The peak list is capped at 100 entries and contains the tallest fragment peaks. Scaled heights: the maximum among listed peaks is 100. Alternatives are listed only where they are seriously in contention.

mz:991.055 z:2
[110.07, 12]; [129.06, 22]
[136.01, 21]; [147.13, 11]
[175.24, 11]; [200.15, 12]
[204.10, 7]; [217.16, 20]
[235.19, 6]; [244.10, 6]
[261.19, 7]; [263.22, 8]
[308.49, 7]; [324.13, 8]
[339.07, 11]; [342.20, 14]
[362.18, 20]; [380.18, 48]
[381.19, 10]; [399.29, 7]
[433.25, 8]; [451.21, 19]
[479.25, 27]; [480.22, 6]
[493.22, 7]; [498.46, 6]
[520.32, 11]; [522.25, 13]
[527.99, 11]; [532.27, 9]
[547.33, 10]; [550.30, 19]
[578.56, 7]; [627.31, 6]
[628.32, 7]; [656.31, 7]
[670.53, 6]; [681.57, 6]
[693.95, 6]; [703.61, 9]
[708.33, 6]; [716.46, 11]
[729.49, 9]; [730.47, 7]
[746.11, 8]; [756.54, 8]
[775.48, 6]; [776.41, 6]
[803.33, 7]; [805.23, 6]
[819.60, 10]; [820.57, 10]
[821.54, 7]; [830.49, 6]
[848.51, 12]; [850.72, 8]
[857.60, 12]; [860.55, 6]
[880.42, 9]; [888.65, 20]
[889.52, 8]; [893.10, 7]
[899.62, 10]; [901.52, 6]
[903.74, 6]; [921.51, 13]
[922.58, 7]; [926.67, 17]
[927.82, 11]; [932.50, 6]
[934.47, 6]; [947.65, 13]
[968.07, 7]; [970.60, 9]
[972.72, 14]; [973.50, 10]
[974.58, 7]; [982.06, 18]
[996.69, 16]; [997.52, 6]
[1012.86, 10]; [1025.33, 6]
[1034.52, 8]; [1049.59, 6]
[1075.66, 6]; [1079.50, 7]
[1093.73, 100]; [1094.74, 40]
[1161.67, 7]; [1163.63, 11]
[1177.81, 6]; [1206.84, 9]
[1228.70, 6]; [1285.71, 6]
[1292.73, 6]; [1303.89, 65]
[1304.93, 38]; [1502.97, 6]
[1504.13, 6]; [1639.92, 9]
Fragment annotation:
147.13  y1 +K
703.61  y6
899.62  y8 +PV
996.69  y9 +P
1093.73  y10 +P
547.33  y10++
1206.84  y11 +L
1303.89  y12 +P
716.46  y13++ +K
1502.97  y14 +A
947.65  y17++ +EYV
217.16  b2 +SE
380.18  b3 +Y
479.25  b4 +V
550.30  b5 +A
775.48  b7 +KP
888.65  b8 +L
1075.66  y10-H2O
200.15  b2-NH3
362.18  b3-H2O
532.27  b5-H2O
1161.67  b11-H2O
451.21  a4
522.25  a5
860.55  a8
982.06  p-H2O++
136.01  Y immonium
381.19  b3 isotope
480.22  b4 isotope
889.52  b8 isotope
997.52  y9 isotope
1094.74  y10 isotope
1304.93  y12 isotope
1504.13  y14 isotope
Proposed sequence: SEYVAKPLPPPVQTVEVK
Probability: 0.99
Competing matches: -
Theoretical neutral mass: 1980.0932 Da | Intensity explained: 54% | Backbone bonds with an ion: 12 of 17 | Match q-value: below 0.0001 | Source protein: Microtubule associated protein SPM1 (SPM1, S8F1Y1) | Organism: Toxoplasma gondii

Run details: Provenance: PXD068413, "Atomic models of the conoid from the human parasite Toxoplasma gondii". Species of origin: Toxoplasma gondii. Enzyme: trypsin. Instrument of acquisition: Orbitrap Eclipse. Fragments were measured at unit resolution, so match them within 0.5 m/z.